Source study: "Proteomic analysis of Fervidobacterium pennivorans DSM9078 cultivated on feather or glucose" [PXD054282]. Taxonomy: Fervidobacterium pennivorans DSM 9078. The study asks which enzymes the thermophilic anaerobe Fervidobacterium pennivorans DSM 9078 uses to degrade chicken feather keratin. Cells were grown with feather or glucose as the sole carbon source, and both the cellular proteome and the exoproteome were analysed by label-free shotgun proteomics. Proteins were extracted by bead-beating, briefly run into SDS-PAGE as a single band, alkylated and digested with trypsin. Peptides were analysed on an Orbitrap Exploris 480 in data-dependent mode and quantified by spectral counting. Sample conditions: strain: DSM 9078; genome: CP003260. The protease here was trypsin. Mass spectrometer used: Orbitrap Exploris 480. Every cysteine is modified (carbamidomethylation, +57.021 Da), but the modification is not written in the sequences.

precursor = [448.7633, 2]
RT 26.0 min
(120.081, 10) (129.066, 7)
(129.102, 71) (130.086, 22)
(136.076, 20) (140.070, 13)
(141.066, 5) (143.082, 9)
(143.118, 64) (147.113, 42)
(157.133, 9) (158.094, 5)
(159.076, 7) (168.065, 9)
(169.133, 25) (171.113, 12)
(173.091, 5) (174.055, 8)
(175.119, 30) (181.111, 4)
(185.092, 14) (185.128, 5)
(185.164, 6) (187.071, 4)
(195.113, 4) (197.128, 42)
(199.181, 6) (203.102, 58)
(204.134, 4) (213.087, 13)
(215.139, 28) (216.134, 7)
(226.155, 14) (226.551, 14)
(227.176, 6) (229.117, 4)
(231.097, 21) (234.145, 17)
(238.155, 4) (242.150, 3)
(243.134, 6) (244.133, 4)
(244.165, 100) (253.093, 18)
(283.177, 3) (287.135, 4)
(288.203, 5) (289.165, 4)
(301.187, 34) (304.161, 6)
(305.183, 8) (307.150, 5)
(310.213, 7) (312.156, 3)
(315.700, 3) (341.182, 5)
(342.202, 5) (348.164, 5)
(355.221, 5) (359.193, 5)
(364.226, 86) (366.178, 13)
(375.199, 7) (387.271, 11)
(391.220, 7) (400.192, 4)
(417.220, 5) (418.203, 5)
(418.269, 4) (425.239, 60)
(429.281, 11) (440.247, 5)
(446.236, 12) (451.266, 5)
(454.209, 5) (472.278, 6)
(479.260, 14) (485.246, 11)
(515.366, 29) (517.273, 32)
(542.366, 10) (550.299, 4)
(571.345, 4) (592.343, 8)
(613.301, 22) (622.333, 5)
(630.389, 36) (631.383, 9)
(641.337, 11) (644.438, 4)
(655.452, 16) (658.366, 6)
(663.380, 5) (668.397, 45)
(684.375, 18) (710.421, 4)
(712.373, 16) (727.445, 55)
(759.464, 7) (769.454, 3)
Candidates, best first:
- HDLILASK (probable)
Mass error: -0.7 ppm; Explained intensity: 17%; Protein's organism: Fervidobacterium pennivorans; Measured neutral mass: 895.512 Da
Peak annotations: 147.113: y1+, 234.145: y2+, 305.183: y3+, 418.269: y4+, 644.438: y6+, 759.464: y7+, 253.093: b2+, 366.178: b3+, 479.260: b4+, 592.343: b5+, 663.380: b6+, 129.102: y1-H2O+, 130.086: y1-NH3+, 216.134: y2-H2O+, 348.164: b3-H2O+, 451.266: a4+, 440.247: p-NH3++
Likely interfering peptide: QRAEQVIAAAER, charge 3, m/z 447.91; its peaks: 175.119: y1+, 304.161: y2+, 375.199: y3+, 446.236: y4+, 485.246: b4+, 517.273: y5+, 712.373: b6+